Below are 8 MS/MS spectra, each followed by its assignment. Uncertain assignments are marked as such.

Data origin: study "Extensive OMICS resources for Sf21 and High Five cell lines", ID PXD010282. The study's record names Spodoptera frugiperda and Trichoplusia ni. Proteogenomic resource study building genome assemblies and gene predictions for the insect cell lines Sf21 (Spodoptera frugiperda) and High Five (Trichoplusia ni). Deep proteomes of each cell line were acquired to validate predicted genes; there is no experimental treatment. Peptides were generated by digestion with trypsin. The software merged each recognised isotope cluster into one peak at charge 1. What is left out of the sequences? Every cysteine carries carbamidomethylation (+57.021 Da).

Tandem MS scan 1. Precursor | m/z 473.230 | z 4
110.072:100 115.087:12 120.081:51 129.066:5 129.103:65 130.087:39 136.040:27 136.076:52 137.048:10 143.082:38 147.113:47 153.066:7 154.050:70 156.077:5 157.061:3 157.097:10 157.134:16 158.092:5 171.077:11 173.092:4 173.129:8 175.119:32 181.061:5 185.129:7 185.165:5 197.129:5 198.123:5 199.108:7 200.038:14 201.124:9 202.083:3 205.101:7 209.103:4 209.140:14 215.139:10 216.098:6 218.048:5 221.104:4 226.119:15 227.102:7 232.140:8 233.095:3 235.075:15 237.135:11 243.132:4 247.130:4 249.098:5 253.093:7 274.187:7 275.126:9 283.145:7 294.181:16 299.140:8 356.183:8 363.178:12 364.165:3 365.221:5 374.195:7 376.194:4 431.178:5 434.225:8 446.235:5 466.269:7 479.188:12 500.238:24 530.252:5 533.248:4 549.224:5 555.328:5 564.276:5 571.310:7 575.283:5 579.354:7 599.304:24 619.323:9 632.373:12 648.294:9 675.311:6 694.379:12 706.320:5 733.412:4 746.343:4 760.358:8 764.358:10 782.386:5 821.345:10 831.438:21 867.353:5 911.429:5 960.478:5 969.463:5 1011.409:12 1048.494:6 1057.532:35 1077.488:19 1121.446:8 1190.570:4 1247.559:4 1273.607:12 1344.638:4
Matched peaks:
- 110.07: immonium H
- 129.10: y1-H2O
- 120.08: immonium F
- 147.11: y1
- 130.09: y1-NH3
- 1057.53: y9
- 500.24: internal-PQHH
- 599.30: internal-PQHHV
- 831.44: y7
- 294.18: y2
- 235.08: b2
- 694.38: y6
- 479.19: internal-PEHD
- 363.18: internal-PQH
- 171.08: b2-CH4SO
- 374.20: internal-HHV
- 466.27: y4
- 579.35: y5
- 365.22: y3
- 960.48: y8
- 1247.56: b11-CH4SO
- 533.25: b5-CH4SO
- 364.17: internal-PEH
Sequence: SM[Oxidation]PQHHVPEHDLTAFK
Assignment confidence: firm, 99%

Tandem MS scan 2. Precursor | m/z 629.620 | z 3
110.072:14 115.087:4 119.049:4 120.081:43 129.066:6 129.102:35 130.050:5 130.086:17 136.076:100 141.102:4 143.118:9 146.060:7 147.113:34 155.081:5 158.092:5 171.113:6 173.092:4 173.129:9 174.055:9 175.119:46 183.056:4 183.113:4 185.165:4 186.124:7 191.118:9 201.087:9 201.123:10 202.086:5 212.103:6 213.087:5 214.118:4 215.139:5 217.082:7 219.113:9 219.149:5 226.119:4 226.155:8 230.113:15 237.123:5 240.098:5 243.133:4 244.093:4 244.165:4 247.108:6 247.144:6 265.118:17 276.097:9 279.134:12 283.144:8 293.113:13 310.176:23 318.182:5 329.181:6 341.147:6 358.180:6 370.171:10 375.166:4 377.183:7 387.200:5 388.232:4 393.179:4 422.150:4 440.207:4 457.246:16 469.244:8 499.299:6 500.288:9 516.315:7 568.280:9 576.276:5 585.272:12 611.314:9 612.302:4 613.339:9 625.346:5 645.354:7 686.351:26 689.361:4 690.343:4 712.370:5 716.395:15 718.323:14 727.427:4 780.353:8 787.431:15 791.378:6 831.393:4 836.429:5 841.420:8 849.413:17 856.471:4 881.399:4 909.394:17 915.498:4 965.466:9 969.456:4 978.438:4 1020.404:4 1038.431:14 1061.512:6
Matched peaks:
- 136.08: immonium Y
- 120.08: immonium F
- 129.10: y1-H2O
- 147.11: y1
- 686.35: y5
- 310.18: y2
- 849.41: y6
- 130.09: y1-NH3
- 909.39: b8
- 457.25: y3
- 1038.43: b9
- 568.28: y4-NH3
- 226.16: b2
- 469.24: b4
- 780.35: b7
- 377.18: internal-TQF
- 341.15: internal-PNE
- 375.17: internal-YTQ-H2O
- 226.12: b4-H2O^2
- 881.40: a8
- 393.18: internal-YTQ
Sequence: KPNEVN[Ammonia-loss]DEEYTQFYK
Assignment confidence: tentative, 60%
Runners-up: KPN[Ammonia-loss]EVNDEEYTQFYK (speculative, 10%)
Same sequence; the site is what is uncertain.

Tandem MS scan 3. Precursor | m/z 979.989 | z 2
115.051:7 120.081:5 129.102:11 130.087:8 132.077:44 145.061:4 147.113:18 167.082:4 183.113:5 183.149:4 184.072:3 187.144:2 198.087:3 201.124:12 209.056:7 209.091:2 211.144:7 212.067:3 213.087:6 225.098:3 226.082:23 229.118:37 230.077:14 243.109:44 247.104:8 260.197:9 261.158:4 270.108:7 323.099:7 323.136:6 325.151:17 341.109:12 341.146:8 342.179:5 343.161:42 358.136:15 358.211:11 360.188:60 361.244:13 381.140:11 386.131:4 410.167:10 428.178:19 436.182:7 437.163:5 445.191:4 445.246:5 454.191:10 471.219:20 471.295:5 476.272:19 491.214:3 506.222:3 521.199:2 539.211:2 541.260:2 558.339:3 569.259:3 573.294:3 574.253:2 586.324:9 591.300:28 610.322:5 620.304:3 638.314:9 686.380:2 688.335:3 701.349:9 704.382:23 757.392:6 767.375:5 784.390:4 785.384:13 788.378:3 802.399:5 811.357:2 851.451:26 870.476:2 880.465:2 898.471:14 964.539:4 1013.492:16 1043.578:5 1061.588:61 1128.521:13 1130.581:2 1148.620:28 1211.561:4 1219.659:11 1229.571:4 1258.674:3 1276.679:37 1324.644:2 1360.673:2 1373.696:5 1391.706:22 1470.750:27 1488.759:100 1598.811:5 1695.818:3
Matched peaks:
- 1488.76: y14
- 1061.59: y9
- 243.11: internal-NQ
- 343.16: b3
- 229.12: b2
- 1276.68: y12
- 591.30: y5
- 1148.62: y10
- 1470.75: y14-H2O
- 851.45: y7
- 704.38: y6
- 1391.71: y13
- 471.22: b4
- 476.27: y4
- 428.18: internal-PN[Deamidated]GAS
- 147.11: y1
- 325.15: b3-H2O
- 358.14: internal-DNQ
- 230.08: internal-DN
- 361.24: y3
- 201.12: a2
- 129.10: y1-H2O
- 358.21: internal-PLF
- 1219.66: y11
- 454.19: b4-NH3
- 260.20: y2
- 701.35: internal-PLFIDD
- 586.32: internal-PLFID
- 130.09: y1-NH3
- 341.15: internal-QPN[Deamidated]
- 211.14: internal-PL
- 270.11: internal-PN[Deamidated]G
- 213.09: internal-PN[Deamidated]
- 1373.70: y13-H2O
- 120.08: immonium F
- 1598.81: y15-H2O
- 471.30: internal-PLFI
- 445.25: internal-SPLF
- 1043.58: y9-H2O
- 183.15: internal-PL-CO
- 964.54: y8
- 261.16: internal-LF
- 445.19: internal-IDDT
- 491.21: internal-FIDD
- 1258.67: y12-H2O
- 573.29: y5-H2O
- 811.36: b8
Sequence: LDNQPN[Deamidated]GASPLFIDDTLK
Assignment confidence: firm, 99%

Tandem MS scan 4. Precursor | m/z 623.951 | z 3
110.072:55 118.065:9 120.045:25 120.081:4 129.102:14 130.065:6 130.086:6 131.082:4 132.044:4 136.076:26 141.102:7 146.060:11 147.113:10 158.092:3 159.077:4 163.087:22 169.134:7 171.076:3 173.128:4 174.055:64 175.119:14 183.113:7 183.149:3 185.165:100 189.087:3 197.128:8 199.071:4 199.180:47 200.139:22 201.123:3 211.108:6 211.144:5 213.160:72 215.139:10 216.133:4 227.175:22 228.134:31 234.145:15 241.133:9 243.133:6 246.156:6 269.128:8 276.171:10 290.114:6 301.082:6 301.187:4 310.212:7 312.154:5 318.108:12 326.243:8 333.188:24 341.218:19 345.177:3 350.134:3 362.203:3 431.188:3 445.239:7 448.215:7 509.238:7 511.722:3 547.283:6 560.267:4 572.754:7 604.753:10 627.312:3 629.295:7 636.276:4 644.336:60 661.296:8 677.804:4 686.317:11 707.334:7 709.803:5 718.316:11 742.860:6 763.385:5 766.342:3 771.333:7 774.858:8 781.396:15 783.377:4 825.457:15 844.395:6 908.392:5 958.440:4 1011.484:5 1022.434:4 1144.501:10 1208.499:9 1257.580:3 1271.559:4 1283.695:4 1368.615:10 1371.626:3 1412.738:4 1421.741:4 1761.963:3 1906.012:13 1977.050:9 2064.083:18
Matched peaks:
- 110.07: immonium H
- 175.12: y1
- 318.11: b2
- 1368.62: y12
- 629.30: y6-NH3
- 290.11: a2
- 246.16: y2
- 1271.56: y11
- 636.28: y11^2
- 783.38: y7
- 120.08: immonium F
- 158.09: y1-NH3
- 431.19: b3
- 766.34: y7-NH3
Sequence: DW[Oxidation]IAPPEFDHAEAEAR
Assignment confidence: tentative, 40%

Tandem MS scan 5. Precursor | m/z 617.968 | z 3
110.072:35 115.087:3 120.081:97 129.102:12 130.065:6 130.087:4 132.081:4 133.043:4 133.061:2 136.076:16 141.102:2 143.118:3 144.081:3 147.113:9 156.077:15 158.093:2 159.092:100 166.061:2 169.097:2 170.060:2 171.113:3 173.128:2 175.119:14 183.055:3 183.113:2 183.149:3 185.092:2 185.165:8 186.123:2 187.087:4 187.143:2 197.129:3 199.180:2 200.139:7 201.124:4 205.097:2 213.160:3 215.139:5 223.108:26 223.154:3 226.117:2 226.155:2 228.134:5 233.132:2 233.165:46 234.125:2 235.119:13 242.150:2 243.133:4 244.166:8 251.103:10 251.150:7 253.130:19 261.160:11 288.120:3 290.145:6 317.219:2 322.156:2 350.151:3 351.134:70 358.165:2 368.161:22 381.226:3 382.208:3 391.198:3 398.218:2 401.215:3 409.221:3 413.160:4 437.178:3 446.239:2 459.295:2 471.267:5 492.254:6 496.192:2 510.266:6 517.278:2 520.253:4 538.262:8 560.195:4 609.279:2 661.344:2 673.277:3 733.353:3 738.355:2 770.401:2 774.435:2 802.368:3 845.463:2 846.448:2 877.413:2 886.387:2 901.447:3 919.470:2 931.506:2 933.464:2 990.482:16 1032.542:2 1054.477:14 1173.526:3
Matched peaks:
- 120.08: immonium F
- 233.17: a2
- 110.07: immonium H
- 253.13: y2
- 990.48: y9-CH4SO
- 156.08: y1
- 1054.48: y9
- 235.12: y2-H2O
- 261.16: b2
- 560.20: y4
- 413.16: y3
- 133.04: immonium C(cam)
- 409.22: internal-GTLH
- 382.21: internal-PANV
- 673.28: y5
- 288.12: internal-EGT
- 609.28: y5-CH4SO
- 886.39: y7
Sequence: FLEGTLHPANVLM[Oxidation]CPH
Assignment confidence: good, 95%

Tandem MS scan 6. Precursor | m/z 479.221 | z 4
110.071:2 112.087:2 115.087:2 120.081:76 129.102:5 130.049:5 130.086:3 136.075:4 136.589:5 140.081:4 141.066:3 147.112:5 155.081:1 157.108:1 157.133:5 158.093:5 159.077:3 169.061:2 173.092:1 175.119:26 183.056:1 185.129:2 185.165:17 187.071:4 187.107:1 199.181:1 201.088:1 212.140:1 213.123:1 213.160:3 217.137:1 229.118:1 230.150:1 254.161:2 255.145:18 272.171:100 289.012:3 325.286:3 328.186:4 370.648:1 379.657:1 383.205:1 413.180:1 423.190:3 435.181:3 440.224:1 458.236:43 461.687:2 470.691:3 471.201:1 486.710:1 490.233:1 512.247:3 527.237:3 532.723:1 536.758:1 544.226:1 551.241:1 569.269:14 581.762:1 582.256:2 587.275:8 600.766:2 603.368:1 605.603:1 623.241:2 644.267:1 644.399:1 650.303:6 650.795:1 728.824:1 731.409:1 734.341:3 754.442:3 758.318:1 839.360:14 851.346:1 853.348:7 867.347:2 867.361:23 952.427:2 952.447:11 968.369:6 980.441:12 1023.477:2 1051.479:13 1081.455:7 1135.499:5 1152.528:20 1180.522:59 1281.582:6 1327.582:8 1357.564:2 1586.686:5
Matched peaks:
- 272.17: y2
- 120.08: immonium F
- 1180.52: b10
- 458.24: y4
- 175.12: y1
- 867.36: b7
- 1152.53: a10
- 255.15: y2-NH3
- 185.17: a2
- 569.27: y5-H2O
- 839.36: a7
- 1051.48: b9
- 980.44: b8
- 952.45: a8
- 587.28: y5
- 1327.58: b11
- 136.59: y2^2
- 1586.69: y13
- 157.13: internal-LA-CO
- 158.09: y1-NH3
- 187.07: internal-EG
- 328.19: b3
- 159.08: internal-EG-CO
- 734.34: y6
- 213.16: b2
- 423.19: y7-H2O^2
- 169.06: internal-EG-H2O
- 254.16: y2-H2O
- 112.09: immonium R-NH3
- 185.13: internal-LA
- 229.12: internal-LD
- 157.11: y1-H2O
- 201.09: internal-AE
- 173.09: internal-AE-CO
- 383.21: y3-H2O
- 440.22: y4-H2O
Sequence: VLDMIQELAEFEGEPR + a calcium ion in place of two protons (+37.947 Da) (site open)
Assignment confidence: good, 90%

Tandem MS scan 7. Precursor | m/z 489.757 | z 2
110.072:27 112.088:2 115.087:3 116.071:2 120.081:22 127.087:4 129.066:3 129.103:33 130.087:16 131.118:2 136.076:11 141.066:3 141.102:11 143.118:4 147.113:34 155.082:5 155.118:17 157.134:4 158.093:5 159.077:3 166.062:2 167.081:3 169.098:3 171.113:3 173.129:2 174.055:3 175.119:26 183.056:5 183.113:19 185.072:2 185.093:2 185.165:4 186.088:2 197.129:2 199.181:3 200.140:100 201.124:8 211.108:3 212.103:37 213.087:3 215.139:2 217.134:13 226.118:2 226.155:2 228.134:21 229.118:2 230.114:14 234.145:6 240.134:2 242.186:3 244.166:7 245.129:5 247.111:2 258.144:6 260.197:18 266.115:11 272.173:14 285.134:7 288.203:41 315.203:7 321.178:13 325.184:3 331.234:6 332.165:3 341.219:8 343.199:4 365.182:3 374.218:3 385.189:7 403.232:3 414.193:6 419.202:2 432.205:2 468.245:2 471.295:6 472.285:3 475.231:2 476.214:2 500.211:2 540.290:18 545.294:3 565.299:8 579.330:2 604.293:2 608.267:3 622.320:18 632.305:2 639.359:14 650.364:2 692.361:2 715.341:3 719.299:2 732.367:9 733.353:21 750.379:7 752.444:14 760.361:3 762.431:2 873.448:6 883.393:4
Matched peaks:
- 200.14: a2
- 147.11: y1
- 129.10: y1-H2O
- 120.08: immonium F
- 733.35: y7-NH3
- 228.13: b2
- 622.32: y6
- 130.09: y1-NH3
- 321.18: y3
- 732.37: y7-H2O
- 565.30: y5
- 750.38: y7
- 234.15: y2
- 211.11: b2-NH3
- 468.25: y4
Sequence: NIQGPFSSK at M+1
Assignment confidence: firm, 99%

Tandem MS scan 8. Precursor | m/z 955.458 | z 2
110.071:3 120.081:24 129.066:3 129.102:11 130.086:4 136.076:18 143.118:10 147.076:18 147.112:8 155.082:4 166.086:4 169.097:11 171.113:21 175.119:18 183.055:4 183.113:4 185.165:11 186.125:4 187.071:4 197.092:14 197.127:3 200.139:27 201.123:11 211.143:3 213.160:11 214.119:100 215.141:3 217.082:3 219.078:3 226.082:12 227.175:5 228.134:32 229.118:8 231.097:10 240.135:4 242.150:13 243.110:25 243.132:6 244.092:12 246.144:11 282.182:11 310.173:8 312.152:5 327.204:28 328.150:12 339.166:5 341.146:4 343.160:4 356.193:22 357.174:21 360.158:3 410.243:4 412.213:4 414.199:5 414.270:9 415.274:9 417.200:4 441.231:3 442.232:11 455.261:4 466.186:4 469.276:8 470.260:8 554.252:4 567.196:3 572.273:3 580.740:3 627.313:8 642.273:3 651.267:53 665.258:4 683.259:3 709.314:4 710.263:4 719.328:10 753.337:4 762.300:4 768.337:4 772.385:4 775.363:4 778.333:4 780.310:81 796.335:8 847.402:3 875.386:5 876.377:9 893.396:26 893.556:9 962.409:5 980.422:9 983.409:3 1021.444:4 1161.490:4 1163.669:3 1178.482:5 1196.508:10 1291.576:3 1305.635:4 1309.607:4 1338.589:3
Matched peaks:
- 214.12: b2
- 780.31: b7
- 651.27: b6
- 228.13: y3-H2O
- 327.20: b3
- 893.40: b8
- 356.19: internal-LQN
- 357.17: internal-NEL
- 147.08: y2
- 197.09: b2-NH3
- 246.14: y3
- 1196.51: b11
- 980.42: b9
- 469.28: internal-LQNL
- 310.17: b3-NH3
- 962.41: b9-H2O
- 1178.48: b11-H2O
- 339.17: internal-NEL-H2O
- 875.39: b8-H2O
- 762.30: b7-H2O
- 186.13: a2
- 466.19: b4
- 455.26: internal-QNLV
- 417.20: internal-ELSS
- 1291.58: b12-H2O
- 129.07: y2-H2O
Sequence: VNIDANELSSELQNLVAG and an aluminium ion in place of three protons (+23.958 Da), position not fixed by the fragments
Assignment confidence: good, 90%